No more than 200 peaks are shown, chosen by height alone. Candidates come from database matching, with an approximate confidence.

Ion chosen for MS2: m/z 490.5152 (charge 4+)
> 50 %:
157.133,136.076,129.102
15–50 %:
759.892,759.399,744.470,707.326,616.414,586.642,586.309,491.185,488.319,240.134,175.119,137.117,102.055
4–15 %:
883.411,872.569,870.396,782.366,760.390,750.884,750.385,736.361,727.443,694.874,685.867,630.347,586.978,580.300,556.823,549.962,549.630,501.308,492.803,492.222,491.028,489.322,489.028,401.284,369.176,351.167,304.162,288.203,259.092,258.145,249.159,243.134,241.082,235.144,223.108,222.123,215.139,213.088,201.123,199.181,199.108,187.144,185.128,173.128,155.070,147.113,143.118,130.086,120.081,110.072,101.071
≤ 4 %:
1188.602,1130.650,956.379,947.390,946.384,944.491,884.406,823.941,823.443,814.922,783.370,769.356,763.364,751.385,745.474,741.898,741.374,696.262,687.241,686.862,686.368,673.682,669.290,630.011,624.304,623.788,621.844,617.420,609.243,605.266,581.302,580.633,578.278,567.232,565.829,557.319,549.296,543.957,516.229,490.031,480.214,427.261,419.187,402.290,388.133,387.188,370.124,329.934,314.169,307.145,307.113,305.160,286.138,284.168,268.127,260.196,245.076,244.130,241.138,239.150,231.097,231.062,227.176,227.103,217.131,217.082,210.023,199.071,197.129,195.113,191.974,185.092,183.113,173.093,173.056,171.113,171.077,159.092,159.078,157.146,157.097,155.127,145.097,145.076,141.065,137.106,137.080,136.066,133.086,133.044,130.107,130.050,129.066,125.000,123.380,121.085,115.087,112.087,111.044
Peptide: ALEKEEEEEKQKSLLR (very strong, 99%)
PTMs: none; Elemental formula: C83H143N23O31; Theoretical neutral mass: 1958.0320 Da; Precursor error: -0.2 ppm; Backbone bonds with an ion: 15 of 15; From protein: Pre-mRNA-processing factor 40 homolog A (PRPF40A, O75400); Organism: Homo sapiens; Observed mass: 1958.032 Da; Stretches of unproven order: none
Peaks accounted for:
101.07: imm(Q)
102.06: imm(E)
112.09: imm(R-NH3)
157.13: a2
175.12: y1
185.13: b2
288.20: y2
314.17: b3
369.18: EKE-H2O internal
370.12: EEE-H2O internal
387.19: EKE internal
388.13: EEE internal
401.28: y3
402.29: y3 M+1
488.32: y4
489.32: y4 M+1
501.31: y8²⁺
516.23: EKEE internal
549.30: y13³⁺
549.63: y13³⁺ M+1
549.96: y13³⁺ M+2
556.82: y9-H2O²⁺
565.83: y9²⁺
616.41: y5
617.42: y5 M+1
621.84: y10-NH3²⁺
630.01: y15³⁺
630.35: y10²⁺
685.87: y11-H2O²⁺
686.37: y11-H2O²⁺ M+1
694.87: y11²⁺
727.44: y6-NH3
736.36: b12²⁺
744.47: y6
745.47: y6 M+1
750.39: y12-H2O²⁺
750.88: y12-H2O²⁺ M+1
751.39: y12-H2O²⁺ M+2
759.40: y12²⁺
814.92: y13-NH3²⁺
823.44: y13²⁺
823.94: y13²⁺ M+1
872.57: y7
1130.65: y9

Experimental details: Species sampled: Homo sapiens. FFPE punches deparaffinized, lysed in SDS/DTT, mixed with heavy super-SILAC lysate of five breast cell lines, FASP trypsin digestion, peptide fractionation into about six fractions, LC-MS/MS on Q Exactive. Experimental condition: material: breast tumour tissue (FFPE) spiked with super-SILAC mix. Proteolysis: trypsin. Fragmentation | HCD.